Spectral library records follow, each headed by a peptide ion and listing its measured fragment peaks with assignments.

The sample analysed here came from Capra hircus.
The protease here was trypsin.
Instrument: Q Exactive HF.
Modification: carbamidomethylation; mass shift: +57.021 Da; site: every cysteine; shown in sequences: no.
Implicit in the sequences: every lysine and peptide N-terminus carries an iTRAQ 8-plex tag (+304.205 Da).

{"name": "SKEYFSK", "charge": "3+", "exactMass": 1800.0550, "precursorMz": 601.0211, "data": [[110.072, 92], [136.076, 257, "imm(Y)"], [139.087, 223], [141.093, 365], [143.109, 142], [145.101, 333], [147.110, 408], [149.117, 134], [157.097, 155], [159.104, 406], [163.111, 301], [165.119, 90], [190.152, 89], [201.182, 912], [203.184, 999], [205.190, 592], [219.193, 419], [221.194, 468], [223.201, 194], [305.209, 206, "intact tag"], [374.232, 140], [391.254, 88], [392.241, 213, "b1"], [398.774, 88], [412.772, 144, "b2^2"], [451.315, 238, "y1"], [463.296, 203], [477.294, 326, "b3^2"], [520.334, 108, "y2-H2O"], [538.346, 240, "y2"], [544.831, 164], [558.827, 184, "b4^2"], [649.378, 94], [685.415, 177, "y3"], [748.927, 239], [812.446, 104], [959.505, 137, "y5-H2O"], [977.521, 93, "y5"], [1192.645, 201], [1276.653, 98]]}
Estimated confidence: 99%

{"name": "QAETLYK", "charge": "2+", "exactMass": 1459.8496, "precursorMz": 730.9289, "data": [[136.076, 358, "imm(Y)"], [139.087, 169], [145.101, 367], [147.109, 437], [159.104, 142], [163.111, 235], [171.233, 185], [201.182, 798], [203.183, 628], [216.300, 136], [218.126, 128], [219.191, 391], [221.196, 185], [272.760, 141], [301.510, 125], [305.209, 352, "intact tag"], [330.780, 127], [400.951, 143], [433.267, 999, "b1"], [451.313, 393, "y1"], [473.417, 131], [504.302, 283, "b2"], [614.372, 264, "y2"], [633.344, 420, "b3"], [716.389, 176], [734.397, 261, "b4"], [829.469, 159, "b5-H2O"], [847.473, 266, "b5"], [1156.649, 366], [1236.477, 139]]}
Estimated confidence: 99%

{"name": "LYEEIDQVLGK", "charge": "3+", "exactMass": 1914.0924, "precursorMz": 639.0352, "data": [[101.071, 212, "imm(Q)"], [102.055, 274, "imm(E)"], [110.072, 150], [136.075, 157, "imm(Y)"], [139.087, 97], [141.092, 82], [143.103, 86], [145.100, 155], [147.109, 263], [149.116, 105], [163.112, 91], [171.170, 85], [201.182, 376], [203.184, 270], [205.191, 196], [219.192, 295], [221.195, 206], [221.639, 88], [223.201, 155], [227.418, 249], [229.118, 100, "int. ID"], [244.094, 217, "int. DQ"], [259.094, 107], [293.115, 113], [305.210, 292, "intact tag"], [385.228, 86], [418.292, 875, "b1"], [442.267, 173], [451.316, 457, "y1"], [508.336, 999, "y2"], [565.405, 87], [581.358, 411, "b2"], [621.421, 549, "y3"], [710.404, 548, "b3"], [811.450, 125, "a4"], [839.247, 122], [839.438, 969, "b4"], [952.528, 144, "b5"], [1067.537, 335, "b6"], [1195.613, 213, "b7"]]}
Estimated confidence: 99%

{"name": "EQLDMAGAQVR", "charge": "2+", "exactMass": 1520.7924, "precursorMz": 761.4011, "data": [[101.071, 159, "imm(Q)"], [104.053, 98, "imm(M)"], [141.091, 83], [145.101, 107], [147.110, 131], [158.093, 144, "y1-NH3"], [163.111, 77], [175.119, 567, "y1"], [201.183, 287], [203.184, 218], [205.190, 127], [219.192, 92], [221.195, 86], [257.125, 80, "int. GAQ"], [257.162, 95, "y2-NH3"], [406.256, 92, "a1"], [434.252, 484, "b1"], [530.305, 156, "y5"], [562.312, 265, "b2"], [601.344, 171, "y6"], [675.397, 88, "b3"], [732.383, 999, "y7"], [790.421, 382, "b4"], [847.413, 321, "y8"], [921.464, 96, "b5"], [960.495, 234, "y9"], [970.502, 78], [1049.522, 118, "b7"], [1070.536, 86, "y10-H2O"], [1071.530, 133, "y10-NH3"], [1088.552, 377, "y10"], [1120.562, 74, "b8"], [1199.583, 218], [1217.593, 957], [1303.595, 87], [1357.692, 73], [1373.690, 92], [1375.700, 174], [1379.703, 204], [1381.712, 98]]}
Estimated confidence: 99%

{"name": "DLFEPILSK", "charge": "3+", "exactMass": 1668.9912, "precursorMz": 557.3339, "data": [[102.055, 522, "imm(E)"], [110.071, 450], [130.065, 398], [136.075, 391], [145.101, 412], [147.109, 262], [159.092, 683], [170.822, 203], [170.910, 200], [175.119, 381], [183.150, 593], [199.109, 247], [201.182, 839], [203.183, 320], [211.145, 999], [219.192, 608], [221.195, 541], [226.891, 302], [227.410, 527], [227.941, 239], [235.169, 191], [305.210, 271, "intact tag"], [312.190, 242], [320.574, 189], [331.237, 241], [420.237, 851, "b1"], [451.317, 755, "y1"], [498.296, 281], [533.318, 466, "b2"], [538.347, 747, "y2"], [597.313, 287], [651.430, 257, "y3"], [653.380, 203], [680.391, 434, "b3"], [710.398, 314], [720.414, 221], [809.432, 770, "b4"], [833.527, 210], [906.487, 225, "b5"], [915.838, 203]]}
Estimated confidence: 99%

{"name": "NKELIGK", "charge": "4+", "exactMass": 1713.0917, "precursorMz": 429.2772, "data": [[102.055, 250, "imm(E)"], [139.087, 70], [141.091, 103], [141.103, 58], [143.108, 60], [145.101, 146], [147.109, 233], [149.116, 72], [153.108, 786], [159.104, 56], [163.111, 61], [187.982, 65], [201.182, 377], [203.184, 264], [205.190, 138], [213.088, 62], [219.193, 288], [221.194, 221], [223.201, 79], [274.687, 88], [284.520, 69], [290.154, 52], [305.209, 255, "intact tag"], [362.230, 74], [388.283, 63], [412.281, 227], [419.253, 269, "b1"], [425.779, 72], [426.278, 690, "b2^2"], [436.279, 165], [451.314, 212, "y1"], [461.300, 131], [476.803, 426], [490.300, 124], [490.799, 999, "b3^2"], [508.336, 604, "y2"], [533.344, 142], [547.344, 204, "b4^2"], [621.421, 121, "y3"], [676.392, 86]]}
Estimated confidence: 99%